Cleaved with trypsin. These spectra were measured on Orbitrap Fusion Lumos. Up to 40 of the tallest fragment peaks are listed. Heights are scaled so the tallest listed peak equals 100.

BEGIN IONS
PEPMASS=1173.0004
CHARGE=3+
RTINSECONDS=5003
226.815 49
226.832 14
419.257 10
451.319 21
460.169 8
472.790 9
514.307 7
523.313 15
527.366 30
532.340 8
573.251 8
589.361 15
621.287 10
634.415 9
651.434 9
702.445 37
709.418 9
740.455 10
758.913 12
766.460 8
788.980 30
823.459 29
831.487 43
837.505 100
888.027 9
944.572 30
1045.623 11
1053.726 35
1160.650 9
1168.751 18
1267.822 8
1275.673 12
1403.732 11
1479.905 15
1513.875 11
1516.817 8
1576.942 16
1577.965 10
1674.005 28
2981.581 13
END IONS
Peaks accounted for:
419.257,b1
451.319,y1
460.169,TDDQ internal
527.366,y4²⁺
532.340,b2
589.361,b3
702.445,b4
831.487,b5
944.572,b6
1045.623,b7
1053.726,y4
1160.650,b8
1275.673,b9
1403.732,b10
1516.817,b11
ID: (tmtpro)-NLGIELTDDQLNITPPPDVNGLK(tmtpro)K(tmtpro), probability 90%
Modifications: a TMTpro tag on the N-terminus, a TMTpro tag on K23 and a TMTpro tag on K24 | Formula: C138[13C]21H265N33[15N]6O48 | Calculated monoisotopic mass: 3516.0021 Da | Bonds covered: 13 of 23 | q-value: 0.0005 | Precursor neutral mass: 3515.979 Da